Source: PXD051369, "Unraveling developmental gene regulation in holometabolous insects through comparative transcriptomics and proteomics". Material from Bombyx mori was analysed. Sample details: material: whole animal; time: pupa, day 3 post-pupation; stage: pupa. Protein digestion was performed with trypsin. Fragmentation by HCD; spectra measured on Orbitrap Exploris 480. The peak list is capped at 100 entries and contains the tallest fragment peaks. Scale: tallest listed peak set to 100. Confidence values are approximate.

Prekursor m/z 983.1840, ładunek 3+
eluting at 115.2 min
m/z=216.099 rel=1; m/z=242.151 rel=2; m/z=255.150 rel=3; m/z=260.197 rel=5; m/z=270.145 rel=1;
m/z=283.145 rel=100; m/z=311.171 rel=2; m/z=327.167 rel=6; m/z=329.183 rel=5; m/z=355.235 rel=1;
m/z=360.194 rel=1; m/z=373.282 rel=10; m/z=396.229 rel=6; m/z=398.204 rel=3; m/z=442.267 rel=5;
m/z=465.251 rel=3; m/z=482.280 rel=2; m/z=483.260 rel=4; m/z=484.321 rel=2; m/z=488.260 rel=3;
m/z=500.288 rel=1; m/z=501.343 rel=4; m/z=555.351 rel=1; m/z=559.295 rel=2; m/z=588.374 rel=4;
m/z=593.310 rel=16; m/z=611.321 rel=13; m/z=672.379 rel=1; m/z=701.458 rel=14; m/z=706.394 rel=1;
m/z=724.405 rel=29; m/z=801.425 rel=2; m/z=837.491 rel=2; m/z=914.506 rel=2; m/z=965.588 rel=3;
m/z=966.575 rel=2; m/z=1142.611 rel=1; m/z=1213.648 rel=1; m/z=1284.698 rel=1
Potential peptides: {"(ac)-VGAGAPVYLAAVM(ox)EYLAAEVLELAGNAAR": "35%"}
Neutral mass: 2946.530 Da
Peak assignments:
488.260,y5+
559.295,y6+
672.379,y7+
801.425,y8+
914.506,y9+
1142.611,y11+
1213.648,y12+
1284.698,y13+
270.145,b3+
327.167,b4+
398.204,b5+
242.151,a3+